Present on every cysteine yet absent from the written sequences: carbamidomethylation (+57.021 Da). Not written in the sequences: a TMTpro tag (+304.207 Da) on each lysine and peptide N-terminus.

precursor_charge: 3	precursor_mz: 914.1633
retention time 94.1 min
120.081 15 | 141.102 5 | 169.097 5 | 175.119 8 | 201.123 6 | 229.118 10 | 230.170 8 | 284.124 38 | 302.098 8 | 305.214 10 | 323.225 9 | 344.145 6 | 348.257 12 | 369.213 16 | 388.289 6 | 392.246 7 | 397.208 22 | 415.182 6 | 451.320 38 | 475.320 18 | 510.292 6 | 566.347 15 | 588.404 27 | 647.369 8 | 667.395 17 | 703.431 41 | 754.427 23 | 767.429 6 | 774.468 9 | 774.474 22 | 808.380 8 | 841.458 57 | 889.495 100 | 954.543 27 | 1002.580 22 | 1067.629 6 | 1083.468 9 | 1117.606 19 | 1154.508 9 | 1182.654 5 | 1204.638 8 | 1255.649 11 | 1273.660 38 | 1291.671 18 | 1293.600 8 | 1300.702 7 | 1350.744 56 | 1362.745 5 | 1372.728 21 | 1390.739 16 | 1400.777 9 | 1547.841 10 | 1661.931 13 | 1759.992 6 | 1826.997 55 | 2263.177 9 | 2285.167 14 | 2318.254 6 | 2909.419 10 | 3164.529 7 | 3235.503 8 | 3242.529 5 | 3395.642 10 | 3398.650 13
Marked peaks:
- y(1) +K, 451.32
- y(2) +D, 566.35
- y(3) +T, 667.40
- y(4) +S, 754.43
- y(5) +S, 841.46
- y(6) +I, 954.54
- y(7) +I, 1067.63
- y(8) +D, 1182.65
- y(10) +PA, 1350.74
- b(2) +GI, 475.32
- b(3) +L, 588.40
- b(4) +D, 703.43
- b(5) +A, 774.47
- b(6) +D, 889.50
- b(7) +L, 1002.58
- b(8) +D, 1117.61
- b(9) +S, 1204.64
- b(10) +S, 1291.67
- b(11) +V, 1390.74
- b(10)-H2O, 1273.66
- b(11)-H2O, 1372.73
- a(11), 1362.75
- internal PA-CO, 141.10
- internal PA, 169.10
- internal IS, 201.12
- internal LD, 229.12
- internal PAD, 284.12
- internal DAD, 302.10
- internal DLD, 344.15
- internal PADI, 397.21
- internal LDAD, 415.18
- internal PADII, 510.29
- whole tag, 305.21
Match: GILDADLDSSVPADIISSTDK [99%]
Theoretical neutral mass: 2739.4675 Da
Share of listed intensity explained: 67%
Backbone bonds with an ion: 18 of 20
Peptide ends: one end was not made by the enzyme
Residues whose order the peaks leave open: G1-I2, P12-A13

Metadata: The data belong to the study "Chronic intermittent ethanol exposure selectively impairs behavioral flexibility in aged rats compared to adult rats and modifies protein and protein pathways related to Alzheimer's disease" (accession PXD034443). Species sampled: Rattus norvegicus. The sample: material: hippocampus; time: aged (70 weeks old at start); tmt mix: ethanol gavage and water gavage rats; fraction: 20. enzyme=trypsin. Instrument used: Q Exactive HF.